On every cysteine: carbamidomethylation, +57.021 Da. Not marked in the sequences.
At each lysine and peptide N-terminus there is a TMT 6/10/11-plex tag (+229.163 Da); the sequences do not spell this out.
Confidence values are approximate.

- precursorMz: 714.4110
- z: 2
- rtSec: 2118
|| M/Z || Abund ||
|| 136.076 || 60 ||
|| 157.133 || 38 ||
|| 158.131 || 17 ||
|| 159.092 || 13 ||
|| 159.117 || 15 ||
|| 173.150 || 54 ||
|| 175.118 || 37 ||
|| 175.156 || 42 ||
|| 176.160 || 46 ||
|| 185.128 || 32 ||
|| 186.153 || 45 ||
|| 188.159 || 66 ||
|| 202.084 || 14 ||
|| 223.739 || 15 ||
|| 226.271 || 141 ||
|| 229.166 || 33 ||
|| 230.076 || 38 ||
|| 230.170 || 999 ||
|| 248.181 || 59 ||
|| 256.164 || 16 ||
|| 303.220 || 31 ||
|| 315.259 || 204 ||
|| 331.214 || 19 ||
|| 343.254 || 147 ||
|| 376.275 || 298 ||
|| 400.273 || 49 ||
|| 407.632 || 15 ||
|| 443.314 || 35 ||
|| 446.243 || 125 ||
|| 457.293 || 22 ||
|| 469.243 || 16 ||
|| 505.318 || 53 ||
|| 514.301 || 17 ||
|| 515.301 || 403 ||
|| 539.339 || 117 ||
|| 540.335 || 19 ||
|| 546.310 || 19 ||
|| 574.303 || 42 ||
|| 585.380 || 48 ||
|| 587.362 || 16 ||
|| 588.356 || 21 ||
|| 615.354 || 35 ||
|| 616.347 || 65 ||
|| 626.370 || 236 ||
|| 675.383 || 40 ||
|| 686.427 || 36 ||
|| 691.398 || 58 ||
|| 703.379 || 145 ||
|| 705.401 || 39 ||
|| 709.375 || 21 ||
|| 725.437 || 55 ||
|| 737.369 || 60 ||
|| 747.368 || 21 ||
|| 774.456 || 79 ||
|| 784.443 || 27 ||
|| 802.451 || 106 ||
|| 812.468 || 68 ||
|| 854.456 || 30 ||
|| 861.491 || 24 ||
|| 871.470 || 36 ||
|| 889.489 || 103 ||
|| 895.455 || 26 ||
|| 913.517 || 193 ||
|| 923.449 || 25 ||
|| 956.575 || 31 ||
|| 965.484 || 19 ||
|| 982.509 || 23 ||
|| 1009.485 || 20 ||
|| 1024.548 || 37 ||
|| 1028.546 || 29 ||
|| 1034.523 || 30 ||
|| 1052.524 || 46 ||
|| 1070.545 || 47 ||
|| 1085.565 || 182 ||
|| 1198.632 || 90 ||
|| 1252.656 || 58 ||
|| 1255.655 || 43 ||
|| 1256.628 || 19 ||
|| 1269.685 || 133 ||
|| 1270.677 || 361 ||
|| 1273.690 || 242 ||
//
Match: IGDTSVSYK [99%]
Modifications: only the fixed ones
Theoretical neutral mass: 1426.8073 Da
Share of listed intensity explained: 58%
Protein: Lamin-B1 (LMNB1, P20700)
Neutral mass: 1426.807 Da
Order not shown by the fragments: none
Fragment assignments:
136.076: imm. Y
230.170: intact tag
315.259: a1
343.254: b1
376.275: y1
400.273: b2
515.301: b3
539.339: y2
588.356: a4
616.347: b4
626.370: y3
675.383: a5
703.379: b5
705.401: precursor-H2O++
725.437: y4
774.456: a6
784.443: b6-H2O
802.451: b6
812.468: y5
861.491: a7
871.470: b7-H2O
889.489: b7
913.517: y6
1028.546: y7
1034.523: b8-H2O
1085.565: y8

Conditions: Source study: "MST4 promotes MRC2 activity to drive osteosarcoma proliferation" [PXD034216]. Species: Homo sapiens. Sample details: strain: SaOS-2; material: osteosarcoma cells; tmt mix: MST4 overexpression and empty vector control, three replicates each. The enzyme used for digestion was trypsin. Which instrument and fragmentation? Orbitrap Fusion and HCD.